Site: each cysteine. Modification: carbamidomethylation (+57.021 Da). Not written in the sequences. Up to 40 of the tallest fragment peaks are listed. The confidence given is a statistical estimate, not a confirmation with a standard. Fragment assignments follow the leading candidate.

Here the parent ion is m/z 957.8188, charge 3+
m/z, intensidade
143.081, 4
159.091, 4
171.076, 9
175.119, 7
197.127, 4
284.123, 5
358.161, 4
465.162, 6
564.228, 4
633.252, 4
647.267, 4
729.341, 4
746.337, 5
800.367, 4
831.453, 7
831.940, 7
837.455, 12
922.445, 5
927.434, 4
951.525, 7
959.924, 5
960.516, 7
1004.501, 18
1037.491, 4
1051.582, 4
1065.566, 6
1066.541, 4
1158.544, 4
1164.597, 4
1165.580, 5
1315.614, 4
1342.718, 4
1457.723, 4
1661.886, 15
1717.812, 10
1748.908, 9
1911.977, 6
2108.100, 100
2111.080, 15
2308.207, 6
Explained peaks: 175.119 (y1), 197.127 (PV internal), 465.162 (b4), 564.228 (b5), 633.252 (b6-H2O), 746.337 (b7-H2O), 831.453 (y16++), 837.455 (y8), 1065.566 (y10), 1661.886 (y16), 1748.908 (y17), 1911.977 (y18), 2108.100 (y20), 2308.207 (y22)
Likeliest peptide: Q[Deamidated]GYDVSIPVYSPLSAEVDLPEKGPGPR (very likely)
Modifications: deamidation on Q1
Molecular formula: C129H199N31O43
Calculated mass: 2870.4338 Da
Error: +0.3 ppm
Intensity explained: 56%
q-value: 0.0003
Species: Homo sapiens
Precursor neutral mass: 2870.435 Da
Order not fixed by the main ion series: Q1-D4, S6-I7, P8-V9, P12-V17, D18-L19, P20-P26

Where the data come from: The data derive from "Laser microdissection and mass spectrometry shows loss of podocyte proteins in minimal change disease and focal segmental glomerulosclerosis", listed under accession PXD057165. The analysed material came from Homo sapiens. Sample details: material: kidney glomeruli (laser-microdissected, FFPE biopsy); clinical group: membranous nephropathy. Enzyme used for proteolysis: trypsin. Instrument | Q Exactive.